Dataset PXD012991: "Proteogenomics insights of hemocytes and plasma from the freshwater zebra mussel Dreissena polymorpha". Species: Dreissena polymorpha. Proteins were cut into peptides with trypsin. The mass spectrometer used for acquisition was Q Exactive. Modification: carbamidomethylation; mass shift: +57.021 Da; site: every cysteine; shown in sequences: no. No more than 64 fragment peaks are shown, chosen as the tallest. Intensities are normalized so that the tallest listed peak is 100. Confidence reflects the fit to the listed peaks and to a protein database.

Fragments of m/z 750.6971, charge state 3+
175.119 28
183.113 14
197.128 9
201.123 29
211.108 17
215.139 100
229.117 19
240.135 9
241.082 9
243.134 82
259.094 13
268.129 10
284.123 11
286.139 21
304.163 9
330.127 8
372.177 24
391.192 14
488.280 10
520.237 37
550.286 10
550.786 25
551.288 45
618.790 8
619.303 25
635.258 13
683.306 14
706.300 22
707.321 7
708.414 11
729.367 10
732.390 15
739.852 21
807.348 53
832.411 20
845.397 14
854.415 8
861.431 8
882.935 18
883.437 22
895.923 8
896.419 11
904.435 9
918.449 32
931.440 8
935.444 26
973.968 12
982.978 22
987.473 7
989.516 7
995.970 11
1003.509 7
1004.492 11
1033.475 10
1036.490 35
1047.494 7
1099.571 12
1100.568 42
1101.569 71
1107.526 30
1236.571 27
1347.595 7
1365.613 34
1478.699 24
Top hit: unidentified